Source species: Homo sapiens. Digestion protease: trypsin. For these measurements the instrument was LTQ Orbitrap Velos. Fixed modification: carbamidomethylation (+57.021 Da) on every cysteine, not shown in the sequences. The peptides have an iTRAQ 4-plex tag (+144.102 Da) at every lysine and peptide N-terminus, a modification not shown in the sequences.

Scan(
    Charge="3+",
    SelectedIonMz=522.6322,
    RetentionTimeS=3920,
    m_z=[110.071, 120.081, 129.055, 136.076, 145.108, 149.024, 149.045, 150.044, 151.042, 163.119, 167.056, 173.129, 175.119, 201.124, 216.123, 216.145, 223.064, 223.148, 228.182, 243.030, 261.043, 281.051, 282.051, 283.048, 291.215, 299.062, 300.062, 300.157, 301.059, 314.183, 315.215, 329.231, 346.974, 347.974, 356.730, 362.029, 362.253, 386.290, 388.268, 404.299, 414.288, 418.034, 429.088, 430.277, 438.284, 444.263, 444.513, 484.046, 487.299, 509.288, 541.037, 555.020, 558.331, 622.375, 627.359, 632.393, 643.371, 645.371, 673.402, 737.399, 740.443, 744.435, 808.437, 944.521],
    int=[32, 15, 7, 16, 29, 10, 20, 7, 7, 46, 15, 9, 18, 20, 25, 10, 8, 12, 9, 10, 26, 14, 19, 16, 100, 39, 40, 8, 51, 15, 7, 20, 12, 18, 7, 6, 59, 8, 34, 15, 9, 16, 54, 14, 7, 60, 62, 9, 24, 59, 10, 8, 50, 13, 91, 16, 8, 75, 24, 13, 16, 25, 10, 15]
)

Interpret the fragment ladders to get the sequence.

The precursor sits at m/z 522.6322 with charge 3+, so the neutral mass is 1564.875 Da.

The y series is read from the C-terminus and starts from water plus a proton (19.018):
y1 291.215: +272.197 = K(+144.10)
y2 362.253: +71.038 = A
y3 509.288: +147.035 = M(+15.99)
y4 622.375: +113.087 = L/I
y5 737.399: +115.024 = D
y6 808.437: +71.038 = A
From the final y ion to the whole peptide (MH+): 757.45 = a gap (residues unknown)

For the b series, read from the N-terminus and start from a proton (1.007):
b1 216.145: +215.138 = A with the terminal +144.10
b2 329.231: +113.086 = L/I
b3 430.277: +101.046 = T
b4 487.299: +57.022 = G
b5 558.331: +71.032 = A
b6 645.371: +87.040 = S
b ion 944.521: +299.150 = a gap that fits L/I + W (order open)

Across the two ladders, b 645.371 to the complement of y 808.437: 113.08 = L/I

The peptide in the match is AITGASLADIM[Oxidation]AK, at 1564.874 Da by calculation. The ladders do not distinguish L from I.

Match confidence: 99%
What each peak is:
291.215: y1
362.253: y2
509.288: y3
622.375: y4
737.399: y5
808.437: y6
216.145: b1
329.231: b2
430.277: b3
487.299: b4
558.331: b5
645.371: b6
944.521: b9
673.402: y5-CH4SO
744.435: y6-CH4SO
627.359: b6-H2O
740.443: b7-H2O
300.157: int. LAD
145.108: tag ion